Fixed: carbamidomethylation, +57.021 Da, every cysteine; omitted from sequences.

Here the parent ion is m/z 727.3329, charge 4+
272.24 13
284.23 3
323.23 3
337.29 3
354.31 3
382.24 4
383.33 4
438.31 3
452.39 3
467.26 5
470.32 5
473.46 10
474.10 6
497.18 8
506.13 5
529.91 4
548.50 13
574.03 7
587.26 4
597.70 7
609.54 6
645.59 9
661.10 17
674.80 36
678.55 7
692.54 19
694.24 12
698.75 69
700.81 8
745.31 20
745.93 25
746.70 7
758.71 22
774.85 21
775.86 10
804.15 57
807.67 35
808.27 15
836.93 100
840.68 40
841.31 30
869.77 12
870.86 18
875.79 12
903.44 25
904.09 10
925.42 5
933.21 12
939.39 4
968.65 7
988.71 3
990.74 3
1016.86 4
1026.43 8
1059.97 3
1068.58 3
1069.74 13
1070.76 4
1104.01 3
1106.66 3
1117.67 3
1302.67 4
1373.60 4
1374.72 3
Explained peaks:
272.24 → y2
382.24 → b4-H2O
470.32 → b5-NH3
661.10 → b13++
745.31 → b15++ or y21+++
758.71 → y13++
807.67 → y22+++
869.77 → y24+++
903.44 → y25+++
1059.97 → y20++
1117.67 → y21++
1373.60 → b14-H2O
1374.72 → b14-H2O isotope
Putative peptide: QATVSWDSGGSDEAPPKPSRPGY[Phospho]PSPR 60%; or QATVSWDSGGSDEAPPKPSRPGYPS[Phospho]PR 30%
These differ only in where the modification sits.
Neutral mass: 2905.302 Da

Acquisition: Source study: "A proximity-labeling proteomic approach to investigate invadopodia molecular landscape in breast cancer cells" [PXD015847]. The material is from Homo sapiens. The peptides result from digestion with trypsin. Recorded on LTQ Orbitrap Velos. The fragment scans are low resolution (about ±0.5 m/z).